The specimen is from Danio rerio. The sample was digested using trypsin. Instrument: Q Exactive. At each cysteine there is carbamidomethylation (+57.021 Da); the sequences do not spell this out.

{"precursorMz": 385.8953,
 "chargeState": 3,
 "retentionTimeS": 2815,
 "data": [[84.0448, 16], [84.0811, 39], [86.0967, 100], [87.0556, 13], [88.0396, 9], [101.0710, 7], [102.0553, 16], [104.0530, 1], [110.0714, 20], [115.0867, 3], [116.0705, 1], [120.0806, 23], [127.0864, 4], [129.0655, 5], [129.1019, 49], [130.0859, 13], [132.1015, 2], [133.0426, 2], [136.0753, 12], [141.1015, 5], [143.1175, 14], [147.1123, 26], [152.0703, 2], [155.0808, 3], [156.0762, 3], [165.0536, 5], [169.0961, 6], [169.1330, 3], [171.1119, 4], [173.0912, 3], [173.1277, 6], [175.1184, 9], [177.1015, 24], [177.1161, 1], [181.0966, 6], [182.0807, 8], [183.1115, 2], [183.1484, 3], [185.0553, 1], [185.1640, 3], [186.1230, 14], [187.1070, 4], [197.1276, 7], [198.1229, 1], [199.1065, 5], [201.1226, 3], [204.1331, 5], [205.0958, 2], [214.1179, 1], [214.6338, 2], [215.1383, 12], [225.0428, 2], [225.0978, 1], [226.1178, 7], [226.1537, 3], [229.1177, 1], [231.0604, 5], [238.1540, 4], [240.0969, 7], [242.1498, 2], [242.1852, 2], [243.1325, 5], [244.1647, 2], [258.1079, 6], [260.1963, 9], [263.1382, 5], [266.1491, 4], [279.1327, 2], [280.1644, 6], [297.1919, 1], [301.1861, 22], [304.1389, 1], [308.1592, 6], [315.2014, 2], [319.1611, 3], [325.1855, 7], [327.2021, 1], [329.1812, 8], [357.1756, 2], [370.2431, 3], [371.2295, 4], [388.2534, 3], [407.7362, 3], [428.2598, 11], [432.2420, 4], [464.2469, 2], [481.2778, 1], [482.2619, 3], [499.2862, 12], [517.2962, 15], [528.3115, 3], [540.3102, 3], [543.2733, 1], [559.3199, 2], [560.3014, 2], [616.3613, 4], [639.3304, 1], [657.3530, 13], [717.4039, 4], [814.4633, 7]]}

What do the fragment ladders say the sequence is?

Precursor at m/z 385.8953 and 3+, hence neutral mass 1154.664 Da.

y ions in order from the C-terminus, measured from water plus a proton (19.018):
y1 147.1123: +128.0945 = K
y2 260.1963: +113.0840 = L/I
y3 388.2534: +128.0571 = Q
y4 517.2962: +129.0428 = E
y5 616.3613: +99.0651 = V
y6 717.4039: +101.0426 = T
y7 814.4633: +97.0594 = P
MH+ - last y ion: 341.21 = a stretch that the mass alone does not identify

We read the b series from the N-terminus, starting from a proton (1.007):
b2 214.1179: +213.1106 = perhaps G + R, or N + V (order unknown)
b? 540.3102: +326.1923 = a stretch that the mass alone does not identify

Across the two ladders, b 214.1179 to the complement of y 814.4633: 128.10 = K

From these steps alone: [213.1106 Da]KPTVEQLK. Each L may be isoleucine.

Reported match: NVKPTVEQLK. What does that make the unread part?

213.1106 = NV (calculated 213.111)
Its calculated mass is 1154.666 Da, and the precursor gives 1154.664.

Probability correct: 0.99
Matched peaks: 84.04 immonium E-H2O; 84.08 immonium K-NH3; 86.10 immonium L/I; 87.06 a1; 101.07 immonium Q; 102.06 immonium E; 129.10 y1-H2O; 130.09 y1-NH3; 147.11 y1; 186.12 a2; 214.12 b2; 242.19 y2-H2O; 260.20 y2; 325.19 b3-NH3; 327.20 int KPT; 357.18 int VEQ; 370.24 y3-H2O; 371.23 y3-NH3; 388.25 y3; 407.74 y7(2+); 499.29 y4-H2O; 517.30 y4; 540.31 b5; 616.36 y5; 717.40 y6; 814.46 y7